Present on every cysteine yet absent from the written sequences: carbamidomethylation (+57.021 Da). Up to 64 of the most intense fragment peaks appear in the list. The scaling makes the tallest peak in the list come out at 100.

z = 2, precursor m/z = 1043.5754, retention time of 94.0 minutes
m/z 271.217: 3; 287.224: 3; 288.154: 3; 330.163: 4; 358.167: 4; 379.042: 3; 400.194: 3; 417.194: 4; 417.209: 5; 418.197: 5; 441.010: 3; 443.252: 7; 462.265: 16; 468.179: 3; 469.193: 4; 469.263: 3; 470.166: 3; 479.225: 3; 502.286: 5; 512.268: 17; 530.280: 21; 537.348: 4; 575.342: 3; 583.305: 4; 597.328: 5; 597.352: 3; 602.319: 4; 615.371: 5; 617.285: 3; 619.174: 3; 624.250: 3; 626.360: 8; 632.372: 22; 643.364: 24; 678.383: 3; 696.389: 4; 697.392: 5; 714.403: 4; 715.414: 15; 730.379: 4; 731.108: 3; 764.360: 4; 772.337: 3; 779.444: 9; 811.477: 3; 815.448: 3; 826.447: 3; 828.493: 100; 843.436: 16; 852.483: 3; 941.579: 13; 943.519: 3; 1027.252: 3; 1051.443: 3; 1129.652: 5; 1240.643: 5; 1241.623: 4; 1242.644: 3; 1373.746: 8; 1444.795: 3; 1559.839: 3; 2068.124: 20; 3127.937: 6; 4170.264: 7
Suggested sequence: SLSEILAENSTLPVGISSIR
Probability: 99%
Modified residues: none
Elemental formula: C90H156N24O32
Monoisotopic mass: 2085.1317 Da
Explained intensity: 60%
From protein: SAM50-like protein SPAC17C9.06 (SPAC17C9.06, Q10478)
Protein positions: 31-50
Taxon: Schizosaccharomyces pombe
Precursor neutral mass: 2085.136 Da
Order not shown by the fragments: S1-L2, S10-T11, P13-V14, S17-R20
Fragment annotation: b3 288.154, int(LSE) 330.163, b4 417.194, int(LSEI) 443.252, y4 462.265, a5 502.286, b5-H2O 512.268, b5 530.280, y5 575.342, a6 615.371, y6 632.372, b6 643.364, b7-H2O 696.389, b7 714.403, y8-NH3 811.477, a8 815.448, y8 828.493, b8 843.436, y9 941.579, y18²⁺ 943.519, y11 1129.652, b12-H2O 1240.643, b12-NH3 1241.623

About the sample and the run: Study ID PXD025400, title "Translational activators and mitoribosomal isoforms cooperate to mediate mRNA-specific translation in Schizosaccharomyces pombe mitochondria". Taxonomy: Schizosaccharomyces pombe 927. Sample conditions: material: mitochondria; extract: anti-cMyc immunoprecipitate. The protease here was trypsin. Data were collected on timsTOF Pro.